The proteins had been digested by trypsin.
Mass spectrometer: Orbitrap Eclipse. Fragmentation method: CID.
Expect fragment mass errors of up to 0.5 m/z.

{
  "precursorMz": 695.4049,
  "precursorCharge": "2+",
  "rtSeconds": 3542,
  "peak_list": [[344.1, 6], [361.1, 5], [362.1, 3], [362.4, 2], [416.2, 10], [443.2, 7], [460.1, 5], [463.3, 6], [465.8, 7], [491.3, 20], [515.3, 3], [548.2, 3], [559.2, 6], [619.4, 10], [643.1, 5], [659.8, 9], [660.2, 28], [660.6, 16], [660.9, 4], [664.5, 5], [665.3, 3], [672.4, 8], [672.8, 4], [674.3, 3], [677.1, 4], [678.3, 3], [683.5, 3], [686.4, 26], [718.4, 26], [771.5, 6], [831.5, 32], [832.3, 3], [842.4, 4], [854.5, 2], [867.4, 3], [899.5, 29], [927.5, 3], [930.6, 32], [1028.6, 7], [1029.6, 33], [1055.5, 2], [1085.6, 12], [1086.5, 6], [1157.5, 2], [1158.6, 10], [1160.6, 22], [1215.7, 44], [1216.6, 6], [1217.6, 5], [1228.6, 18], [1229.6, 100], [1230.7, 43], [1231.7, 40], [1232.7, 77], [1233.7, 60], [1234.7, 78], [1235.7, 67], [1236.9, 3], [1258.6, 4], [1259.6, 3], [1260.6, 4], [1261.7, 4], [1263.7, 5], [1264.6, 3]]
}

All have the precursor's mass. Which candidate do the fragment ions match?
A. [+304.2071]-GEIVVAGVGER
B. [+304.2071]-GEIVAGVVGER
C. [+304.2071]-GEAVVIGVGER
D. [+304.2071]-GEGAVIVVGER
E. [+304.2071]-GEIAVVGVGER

D = [+304.2071]-GEGAVIVVGER.

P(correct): 0.99
Assigned peaks: 344.1: y3-NH3 | 361.1: y3 | 443.2: y4-NH3 | 460.1: y4 | 463.3: a2 | 491.3: b2 | 548.2: b3 | 559.2: y5 | 619.4: b4 | 672.4: y6 | 686.4: precursor-H2O^2+ | 718.4: b5 | 771.5: y7 | 831.5: b6 | 832.3: b6 M+1 | 899.5: y9 | 930.6: b7 | 1028.6: y10 | 1029.6: b8 | 1215.7: b10 | 1216.6: b10 M+1